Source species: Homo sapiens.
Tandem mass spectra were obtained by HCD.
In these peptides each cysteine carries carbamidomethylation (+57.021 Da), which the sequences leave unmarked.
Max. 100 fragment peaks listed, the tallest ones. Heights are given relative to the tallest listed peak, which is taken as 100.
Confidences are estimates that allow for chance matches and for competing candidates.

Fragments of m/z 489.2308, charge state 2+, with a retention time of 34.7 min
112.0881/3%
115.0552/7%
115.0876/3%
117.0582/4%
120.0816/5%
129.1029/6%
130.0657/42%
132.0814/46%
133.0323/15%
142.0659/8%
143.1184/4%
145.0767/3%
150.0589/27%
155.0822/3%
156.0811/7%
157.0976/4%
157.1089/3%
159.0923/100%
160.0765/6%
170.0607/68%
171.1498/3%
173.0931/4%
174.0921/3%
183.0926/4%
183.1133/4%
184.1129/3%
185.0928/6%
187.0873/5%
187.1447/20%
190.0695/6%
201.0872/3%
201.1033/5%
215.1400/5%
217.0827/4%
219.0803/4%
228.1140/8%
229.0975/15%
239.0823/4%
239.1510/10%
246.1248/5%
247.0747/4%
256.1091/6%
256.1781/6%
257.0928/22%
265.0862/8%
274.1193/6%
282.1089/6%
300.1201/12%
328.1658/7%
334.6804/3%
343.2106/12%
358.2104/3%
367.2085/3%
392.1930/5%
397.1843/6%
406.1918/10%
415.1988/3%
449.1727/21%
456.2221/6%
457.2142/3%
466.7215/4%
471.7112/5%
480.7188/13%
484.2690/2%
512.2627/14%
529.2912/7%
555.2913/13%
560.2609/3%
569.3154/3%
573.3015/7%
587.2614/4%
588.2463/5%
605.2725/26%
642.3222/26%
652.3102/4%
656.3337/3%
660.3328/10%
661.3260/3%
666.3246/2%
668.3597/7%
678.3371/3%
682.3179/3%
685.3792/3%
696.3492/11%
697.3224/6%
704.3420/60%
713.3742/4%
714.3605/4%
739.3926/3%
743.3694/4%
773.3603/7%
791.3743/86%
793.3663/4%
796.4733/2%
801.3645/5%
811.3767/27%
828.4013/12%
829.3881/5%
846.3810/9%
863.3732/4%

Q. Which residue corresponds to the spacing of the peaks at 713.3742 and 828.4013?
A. A gap of 115.0271 fits aspartate (D), residue mass 115.0269.

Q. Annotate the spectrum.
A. 150.0589 (y1), 265.0862 (y2), 449.1727 (y4), 605.2725 (y5), 704.3420 (y6), 791.3743 (y7), 274.1193 (b2), 529.2912 (b4), 713.3742 (b6), 828.4013 (b7), 247.0747 (y2-H2O), 587.2614 (y5-H2O), 588.2463 (y5-NH3), 773.3603 (y7-H2O), 256.1091 (b2-H2O), 512.2627 (b4-NH3), 696.3492 (b6-NH3), 811.3767 (b7-NH3), 406.1918 (b7-NH3^2+), 246.1248 (a2), 685.3792 (a6), 480.7188 (precursor-NH3^2+), 157.0976 (PS-CO internal), 185.0928 (PS internal), 256.1781 (VR internal), 282.1089 (PSD-H2O internal), 300.1201 (PSD internal), 343.2106 (SVR internal), 456.2221 (RPSD internal), 112.0881 (R-NH3 immonium), 159.0923 (W immonium)

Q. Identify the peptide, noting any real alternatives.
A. WSVRPSDM, near certain, 99%

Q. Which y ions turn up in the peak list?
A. y1, y2, y4, y5, y6 and y7.